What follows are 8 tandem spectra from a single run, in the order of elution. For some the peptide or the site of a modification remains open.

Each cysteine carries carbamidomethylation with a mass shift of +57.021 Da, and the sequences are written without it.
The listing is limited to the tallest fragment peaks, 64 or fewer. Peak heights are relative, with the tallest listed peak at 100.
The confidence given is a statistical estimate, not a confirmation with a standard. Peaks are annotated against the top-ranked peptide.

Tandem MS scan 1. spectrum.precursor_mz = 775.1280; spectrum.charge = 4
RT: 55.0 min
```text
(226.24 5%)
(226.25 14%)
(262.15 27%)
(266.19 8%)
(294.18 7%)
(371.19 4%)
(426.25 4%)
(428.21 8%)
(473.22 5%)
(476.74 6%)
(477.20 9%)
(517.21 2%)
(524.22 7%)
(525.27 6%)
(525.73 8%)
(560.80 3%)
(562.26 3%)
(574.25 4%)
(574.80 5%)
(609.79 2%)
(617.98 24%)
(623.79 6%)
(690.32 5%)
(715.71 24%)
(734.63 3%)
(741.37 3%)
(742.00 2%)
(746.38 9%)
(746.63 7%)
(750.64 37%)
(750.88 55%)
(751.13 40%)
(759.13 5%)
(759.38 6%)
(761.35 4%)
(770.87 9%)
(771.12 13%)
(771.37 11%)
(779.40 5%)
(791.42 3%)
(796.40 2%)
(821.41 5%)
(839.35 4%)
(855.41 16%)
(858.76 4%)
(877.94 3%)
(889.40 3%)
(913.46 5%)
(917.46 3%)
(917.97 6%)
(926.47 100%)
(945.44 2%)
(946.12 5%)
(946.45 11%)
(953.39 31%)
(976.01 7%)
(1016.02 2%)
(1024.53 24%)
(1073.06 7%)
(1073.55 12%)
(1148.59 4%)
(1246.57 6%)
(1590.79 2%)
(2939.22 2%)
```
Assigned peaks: 262.15 [y2]; 562.26 [y5]; 690.32 [y7]; 761.35 [y8]; 945.44 [y10]; 473.22 [y10^2]; 821.41 [y16^2]; 877.94 [y17^2]; 926.47 [y18^2]; 617.98 [y18^3]; 976.01 [y19^2]; 1024.53 [y20^2]; 1073.06 [y21^2]; 715.71 [y21^3]; 858.76 [y25^3]; 524.22 [b4]; 839.35 [b7]; 953.39 [b8]; 477.20 [b8^2]; 525.73 [b9^2]; 574.25 [b10^2]; 1246.57 [b11]; 623.79 [b11^2]; 946.12 [b27^3]; 917.46 [y18-H2O^2]; 1016.02 [y20-NH3^2]; 426.25 [b4-H3PO4]; 741.37 [b7-H3PO4]; 371.19 [b7-H3PO4^2]; 855.41 [b8-H3PO4]; 889.40 [b8-CH4SO]; 428.21 [b8-H3PO4^2]; 476.74 [b9-H3PO4^2]; 517.21 [b9-NH3^2]; 525.27 [b10-H3PO4^2]; 1148.59 [b11-H3PO4]; 574.80 [b11-H3PO4^2]; 750.64 [prec-H3PO4^4]; 759.13 [prec-CH4SO^4]; 770.87 [prec-NH3^4]; 294.18 [int PPV]; 750.88 [prec-H3PO4^4+i]; 751.13 [prec-H3PO4^4+2i]; 759.38 [prec-CH4SO^4+i]; 771.12 [prec-NH3^4+i]; 771.37 [prec-NH3^4+2i]; 917.97 [y18-H2O^2+i]; 946.45 [b27^3+i]
Possible identities:
- SS(ph)LRPAM(ox)NPPVPIAERPDKPSAGAGQDSR (0.50)
- S(ph)SLRPAM(ox)NPPVPIAERPDKPSAGAGQDSR (0.50)

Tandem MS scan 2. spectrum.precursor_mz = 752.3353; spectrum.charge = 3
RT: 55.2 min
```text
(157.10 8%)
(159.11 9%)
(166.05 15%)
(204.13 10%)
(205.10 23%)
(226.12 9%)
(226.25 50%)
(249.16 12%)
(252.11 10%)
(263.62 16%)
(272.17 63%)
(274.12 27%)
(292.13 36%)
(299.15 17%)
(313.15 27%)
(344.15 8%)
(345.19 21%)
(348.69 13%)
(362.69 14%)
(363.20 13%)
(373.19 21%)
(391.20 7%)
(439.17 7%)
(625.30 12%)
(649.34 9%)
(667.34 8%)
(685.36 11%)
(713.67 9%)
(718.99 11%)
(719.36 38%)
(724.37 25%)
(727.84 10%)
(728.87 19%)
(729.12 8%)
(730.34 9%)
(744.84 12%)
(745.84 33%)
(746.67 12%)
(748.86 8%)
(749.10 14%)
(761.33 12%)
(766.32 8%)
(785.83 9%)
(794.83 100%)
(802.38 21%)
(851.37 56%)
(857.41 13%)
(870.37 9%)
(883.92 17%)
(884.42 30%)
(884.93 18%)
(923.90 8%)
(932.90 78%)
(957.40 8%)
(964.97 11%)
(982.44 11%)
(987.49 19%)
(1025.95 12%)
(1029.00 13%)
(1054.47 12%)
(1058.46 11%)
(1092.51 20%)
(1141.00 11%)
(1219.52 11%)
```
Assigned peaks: 272.17 [y2]; 439.17 [y3]; 870.37 [y7]; 957.40 [y8]; 1058.46 [y9]; 766.32 [y13^2]; 794.83 [y14^2]; 851.37 [y15^2]; 932.90 [y16^2]; 982.44 [y17^2]; 1025.95 [y18^2]; 1054.47 [y19^2]; 205.10 [b2]; 292.13 [b3]; 391.20 [b4]; 667.34 [b6]; 724.37 [b7]; 685.36 [y6-H3PO4]; 745.84 [y14-H3PO4^2]; 785.83 [y14-H2O^2]; 802.38 [y15-H3PO4^2]; 883.92 [y16-H3PO4^2]; 923.90 [y16-H2O^2]; 274.12 [b3-H2O]; 373.19 [b4-H2O]; 649.34 [b6-H2O]; 363.20 [a4]; 746.67 [prec-NH3^3]; 884.42 [y16-H3PO4^2+i]
Possible identities:
- FGSVYLGSQEETSSTKDS(ph)PR (0.98)

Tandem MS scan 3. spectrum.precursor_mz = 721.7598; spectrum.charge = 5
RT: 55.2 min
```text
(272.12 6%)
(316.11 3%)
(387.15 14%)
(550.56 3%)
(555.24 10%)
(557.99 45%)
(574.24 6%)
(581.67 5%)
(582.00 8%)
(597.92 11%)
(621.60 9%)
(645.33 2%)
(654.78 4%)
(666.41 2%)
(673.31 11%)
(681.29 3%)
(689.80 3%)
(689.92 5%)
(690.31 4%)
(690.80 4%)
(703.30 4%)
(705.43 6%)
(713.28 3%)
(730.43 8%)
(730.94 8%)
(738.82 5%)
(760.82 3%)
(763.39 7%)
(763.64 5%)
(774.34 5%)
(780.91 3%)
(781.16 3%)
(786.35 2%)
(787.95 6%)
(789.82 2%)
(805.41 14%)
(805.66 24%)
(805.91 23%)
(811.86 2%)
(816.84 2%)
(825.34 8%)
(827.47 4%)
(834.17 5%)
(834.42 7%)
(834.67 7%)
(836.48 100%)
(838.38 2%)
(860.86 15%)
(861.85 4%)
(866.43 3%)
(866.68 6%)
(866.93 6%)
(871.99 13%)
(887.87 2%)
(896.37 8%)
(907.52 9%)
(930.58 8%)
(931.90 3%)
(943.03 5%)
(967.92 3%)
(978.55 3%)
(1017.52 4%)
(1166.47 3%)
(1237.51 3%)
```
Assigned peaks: 705.43 [y7]; 930.58 [y9]; 666.41 [y13^2]; 730.43 [y15^2]; 787.95 [y16^2]; 836.48 [y17^2]; 557.99 [y17^3]; 871.99 [y18^2]; 581.67 [y18^3]; 907.52 [y19^2]; 943.03 [y20^2]; 978.55 [y21^2]; 1017.52 [y32^3]; 272.12 [b3]; 387.15 [b4]; 555.24 [b6]; 789.82 [b16^2]; 825.34 [b17^2]; 860.86 [b18^2]; 896.37 [b19^2]; 931.90 [b20^2]; 827.47 [y17-H2O^2]; 811.86 [b18-H3PO4^2]; 887.87 [b19-NH3^2]; 316.11 [int AED]; 582.00 [y18^3+i]; 730.94 [y15^2+i]
Possible identities:
- AAEDPAPASSSSKDS(ph)PAAAAAPDGATATKPKPPPIGPK (0.50)
- AAEDPAPAS(ph)SSSKDSPAAAAAPDGATATKPKPPPIGPK (0.10)
- AAEDPAPASS(ph)SSKDSPAAAAAPDGATATKPKPPPIGPK (0.10)
- AAEDPAPASSS(ph)SKDSPAAAAAPDGATATKPKPPPIGPK (0.10)
- something unlisted (0.20)

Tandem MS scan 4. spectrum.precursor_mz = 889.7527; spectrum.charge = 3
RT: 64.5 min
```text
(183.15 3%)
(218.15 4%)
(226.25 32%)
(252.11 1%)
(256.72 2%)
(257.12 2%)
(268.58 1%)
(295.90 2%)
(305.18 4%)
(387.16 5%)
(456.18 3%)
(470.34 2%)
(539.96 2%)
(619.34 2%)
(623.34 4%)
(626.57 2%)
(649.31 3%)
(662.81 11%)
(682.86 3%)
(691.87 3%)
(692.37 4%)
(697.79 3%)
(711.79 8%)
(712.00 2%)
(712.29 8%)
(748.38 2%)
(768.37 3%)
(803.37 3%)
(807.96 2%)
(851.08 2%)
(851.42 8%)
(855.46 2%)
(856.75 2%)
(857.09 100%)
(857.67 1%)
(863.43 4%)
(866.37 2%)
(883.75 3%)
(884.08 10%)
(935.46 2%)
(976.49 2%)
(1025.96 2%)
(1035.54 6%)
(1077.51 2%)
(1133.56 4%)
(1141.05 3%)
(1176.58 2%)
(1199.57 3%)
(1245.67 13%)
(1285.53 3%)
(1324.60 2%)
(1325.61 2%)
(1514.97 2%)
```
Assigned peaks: 218.15 [y2]; 305.18 [y3]; 619.34 [y6]; 748.38 [y7]; 1035.54 [y10]; 1245.67 [y12]; 623.34 [y12^2]; 691.87 [y13^2]; 1141.05 [y20^2]; 387.16 [b3]; 1285.53 [b10]; 711.79 [b11^2]; 682.86 [y13-H2O^2]; 456.18 [b4-H3PO4]; 268.58 [b4-H2O^2]; 1324.60 [b11-H3PO4]; 662.81 [b11-H3PO4^2]; 1176.58 [b21-H3PO4^2]; 857.09 [prec-H3PO4^3]; 883.75 [prec-H2O^3]; 884.08 [prec-NH3^3]; 692.37 [y13^2+i]; 712.29 [b11^2+i]; 1325.61 [b11-H3PO4+i]
Possible identities:
- RDDS(ph)FQKVNDHPISTVESNLSAK (0.90)

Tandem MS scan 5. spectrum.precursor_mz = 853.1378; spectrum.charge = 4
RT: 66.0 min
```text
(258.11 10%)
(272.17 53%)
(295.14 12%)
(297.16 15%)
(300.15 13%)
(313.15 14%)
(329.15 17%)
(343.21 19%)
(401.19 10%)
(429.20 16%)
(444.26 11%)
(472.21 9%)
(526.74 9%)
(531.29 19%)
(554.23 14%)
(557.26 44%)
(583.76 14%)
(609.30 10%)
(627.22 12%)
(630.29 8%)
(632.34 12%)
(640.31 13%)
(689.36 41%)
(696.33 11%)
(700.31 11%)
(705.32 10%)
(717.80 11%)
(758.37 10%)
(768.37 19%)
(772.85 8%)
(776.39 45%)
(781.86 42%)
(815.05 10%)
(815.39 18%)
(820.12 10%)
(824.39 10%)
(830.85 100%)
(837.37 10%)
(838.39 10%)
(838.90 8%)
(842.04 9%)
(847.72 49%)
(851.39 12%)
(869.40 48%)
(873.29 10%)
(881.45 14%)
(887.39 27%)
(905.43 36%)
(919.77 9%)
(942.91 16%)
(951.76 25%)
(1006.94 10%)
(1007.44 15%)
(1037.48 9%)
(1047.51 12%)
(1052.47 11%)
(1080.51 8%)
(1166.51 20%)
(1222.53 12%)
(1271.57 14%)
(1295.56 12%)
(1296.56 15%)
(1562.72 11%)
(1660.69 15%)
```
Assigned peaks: 700.31 [y6]; 837.37 [y7]; 1047.51 [y9]; 717.80 [y12^2]; 1660.69 [y14]; 830.85 [y14^2]; 554.23 [y14^3]; 887.39 [y15^2]; 847.72 [y22^3]; 951.76 [y25^3]; 300.15 [b3]; 429.20 [b4]; 557.26 [b5]; 869.40 [b8]; 640.31 [y11-H3PO4^2]; 1562.72 [y14-H3PO4]; 781.86 [y14-H3PO4^2]; 942.91 [y16-NH3^2]; 1006.94 [y17-NH3^2]; 851.39 [b8-H2O]; 258.11 [int EQ]; 295.14 [int QPS-H2O]; 297.16 [int QPA]; 313.15 [int QPS]; 329.15 [int AEQ]; 472.21 [int QSQQ]; 609.30 [int PSQPAQ]; 1007.44 [y17-NH3^2+i]
Possible identities:
- VEAEQPSQPAQSQQQLPEGYS(ph)PIHSSEYSK (0.90)

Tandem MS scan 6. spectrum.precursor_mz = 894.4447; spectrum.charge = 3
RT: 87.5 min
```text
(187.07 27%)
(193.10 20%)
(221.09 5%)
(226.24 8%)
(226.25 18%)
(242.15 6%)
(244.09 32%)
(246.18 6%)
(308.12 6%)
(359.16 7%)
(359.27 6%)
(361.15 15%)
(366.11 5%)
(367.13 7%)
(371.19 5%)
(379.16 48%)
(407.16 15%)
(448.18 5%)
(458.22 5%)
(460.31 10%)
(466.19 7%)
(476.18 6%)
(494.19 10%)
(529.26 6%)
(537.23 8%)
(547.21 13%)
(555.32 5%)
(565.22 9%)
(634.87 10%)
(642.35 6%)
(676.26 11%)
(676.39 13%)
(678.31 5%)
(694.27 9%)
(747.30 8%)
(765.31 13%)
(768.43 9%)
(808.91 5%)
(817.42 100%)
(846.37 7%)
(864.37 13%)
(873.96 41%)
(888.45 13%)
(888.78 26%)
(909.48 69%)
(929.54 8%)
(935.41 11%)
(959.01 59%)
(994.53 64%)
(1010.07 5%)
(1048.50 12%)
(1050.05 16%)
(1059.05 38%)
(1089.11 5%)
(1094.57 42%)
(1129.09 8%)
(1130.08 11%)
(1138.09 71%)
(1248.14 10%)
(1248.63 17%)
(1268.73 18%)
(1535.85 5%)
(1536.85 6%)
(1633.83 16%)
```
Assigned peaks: 246.18 [y2]; 359.27 [y3]; 460.31 [y4]; 929.54 [y9]; 1268.73 [y12]; 634.87 [y12^2]; 1633.83 [y15]; 817.42 [y15^2]; 873.96 [y16^2]; 909.48 [y17^2]; 959.01 [y18^2]; 994.53 [y19^2]; 1059.05 [y20^2]; 1094.57 [y21^2]; 1138.09 [y22^2]; 1248.14 [y24^2]; 187.07 [b2]; 244.09 [b3]; 407.16 [b4]; 494.19 [b5]; 565.22 [b6]; 694.27 [b7]; 765.31 [b8]; 864.37 [b9]; 935.41 [b10]; 1048.50 [b11]; 676.39 [y13-H3PO4^2]; 1535.85 [y15-H3PO4]; 768.43 [y15-H3PO4^2]; 808.91 [y15-NH3^2]; 1010.07 [y20-H3PO4^2]; 1050.05 [y20-H2O^2]; 1089.11 [y22-H3PO4^2]; 1129.09 [y22-H2O^2]; 476.18 [b5-H2O]; 547.21 [b6-H2O]; 676.26 [b7-H2O]; 747.30 [b8-H2O]; 846.37 [b9-H2O]; 379.16 [a4]; 466.19 [a5]; 537.23 [a6]; 888.45 [prec-H2O^3]; 888.78 [prec-NH3^3]; 193.10 [int GY-CO]; 221.09 [int GY]; 242.15 [int AVA]; 308.12 [int GYS]; 359.16 [int SAEA]; 366.11 [int PST(ph)]; 371.19 [int AEAV]; 1248.63 [y24^2+i]; 1536.85 [y15-H3PO4+i]
Possible identities:
- GEGYSAEAVALPST(ph)PNKNNGAITLVK (0.95)

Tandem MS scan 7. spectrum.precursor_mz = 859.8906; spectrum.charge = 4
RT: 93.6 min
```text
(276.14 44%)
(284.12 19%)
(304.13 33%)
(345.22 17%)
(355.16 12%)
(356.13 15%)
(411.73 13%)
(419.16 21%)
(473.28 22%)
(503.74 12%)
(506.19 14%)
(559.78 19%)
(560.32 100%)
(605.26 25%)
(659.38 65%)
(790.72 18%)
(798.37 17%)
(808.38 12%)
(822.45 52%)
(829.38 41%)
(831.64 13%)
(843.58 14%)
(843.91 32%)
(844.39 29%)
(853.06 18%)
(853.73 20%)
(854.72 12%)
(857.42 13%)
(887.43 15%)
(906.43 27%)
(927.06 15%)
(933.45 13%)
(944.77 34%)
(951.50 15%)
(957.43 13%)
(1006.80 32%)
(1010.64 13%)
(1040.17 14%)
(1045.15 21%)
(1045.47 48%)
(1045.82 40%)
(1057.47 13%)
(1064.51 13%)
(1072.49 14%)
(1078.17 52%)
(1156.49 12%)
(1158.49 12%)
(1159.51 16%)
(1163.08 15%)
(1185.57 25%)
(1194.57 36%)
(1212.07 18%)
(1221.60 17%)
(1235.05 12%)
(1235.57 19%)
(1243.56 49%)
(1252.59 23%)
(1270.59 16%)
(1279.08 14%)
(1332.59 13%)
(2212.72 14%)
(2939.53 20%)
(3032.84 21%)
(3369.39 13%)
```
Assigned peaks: 345.22 [y3]; 473.28 [y4]; 560.32 [y5]; 659.38 [y6]; 822.45 [y7]; 411.73 [y7^2]; 951.50 [y8]; 1243.56 [y22^2]; 829.38 [y22^3]; 1279.08 [y23^2]; 853.06 [y23^3]; 944.77 [y25^3]; 1006.80 [y27^3]; 1045.15 [y28^3]; 1078.17 [y29^3]; 304.13 [b3]; 419.16 [b4]; 506.19 [b5]; 605.26 [b6]; 1194.57 [y22-H3PO4^2]; 1235.05 [y22-NH3^2]; 355.16 [b4-CH4SO]; 887.43 [b9-CH4SO]; 276.14 [a3]
Possible identities:
- GM(ox)VDSVFQAPM(ox)GTGTHHAVLS(ph)SYEYVSQGLR (0.50)
- GM(ox)VDSVFQAPM(ox)GTGTHHAVLSS(ph)YEYVSQGLR (0.35)
- something unlisted (0.15)

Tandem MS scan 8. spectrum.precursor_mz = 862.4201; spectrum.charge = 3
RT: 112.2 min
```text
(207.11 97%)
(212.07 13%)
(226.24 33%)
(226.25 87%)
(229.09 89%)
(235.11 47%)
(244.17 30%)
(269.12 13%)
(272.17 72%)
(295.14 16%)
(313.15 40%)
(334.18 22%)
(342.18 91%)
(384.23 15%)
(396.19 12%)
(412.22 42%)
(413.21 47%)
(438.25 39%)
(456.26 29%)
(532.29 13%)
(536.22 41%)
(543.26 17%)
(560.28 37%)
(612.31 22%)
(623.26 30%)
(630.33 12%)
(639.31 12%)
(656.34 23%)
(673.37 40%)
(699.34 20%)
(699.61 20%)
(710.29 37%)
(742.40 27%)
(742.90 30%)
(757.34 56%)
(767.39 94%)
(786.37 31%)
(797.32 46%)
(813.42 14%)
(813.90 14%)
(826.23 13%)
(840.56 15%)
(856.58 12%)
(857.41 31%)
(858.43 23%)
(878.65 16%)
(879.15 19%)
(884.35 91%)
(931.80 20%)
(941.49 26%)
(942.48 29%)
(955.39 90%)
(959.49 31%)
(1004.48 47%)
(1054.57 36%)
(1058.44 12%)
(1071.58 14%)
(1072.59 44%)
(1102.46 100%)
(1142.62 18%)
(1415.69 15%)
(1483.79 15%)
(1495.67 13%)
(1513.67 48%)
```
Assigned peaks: 272.17 [y2]; 536.22 [y4]; 623.26 [y5]; 710.29 [y6]; 797.32 [y7]; 884.35 [y8]; 955.39 [y9]; 1102.46 [y10]; 1513.67 [y14]; 757.34 [y14^2]; 229.09 [b2]; 342.18 [b3]; 413.21 [b4]; 560.28 [b5]; 673.37 [b6]; 959.49 [b9]; 1072.59 [b10]; 1483.79 [b14]; 438.25 [y4-H3PO4]; 612.31 [y6-H3PO4]; 699.34 [y7-H3PO4]; 786.37 [y8-H3PO4]; 857.41 [y9-H3PO4]; 1004.48 [y10-H3PO4]; 1415.69 [y14-H3PO4]; 1495.67 [y14-H2O]; 212.07 [b2-NH3]; 396.19 [b4-NH3]; 543.26 [b5-NH3]; 656.34 [b6-NH3]; 941.49 [b9-H2O]; 1054.57 [b10-H2O]; 532.29 [a5]; 295.14 [int PTN-H2O]; 313.15 [int PTN]; 412.22 [int PTNV]; 630.33 [int PTNVFA]; 942.48 [b9-H2O+i]
Possible identities:
- NNIAFLGQTLPTNVFASSSSPS(ph)PR (0.98)

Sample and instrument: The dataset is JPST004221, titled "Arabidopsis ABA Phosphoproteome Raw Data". organism=Arabidopsis thaliana. The peptides come from proteins digested with trypsin. Which instrument and fragmentation? Q Exactive and HCD.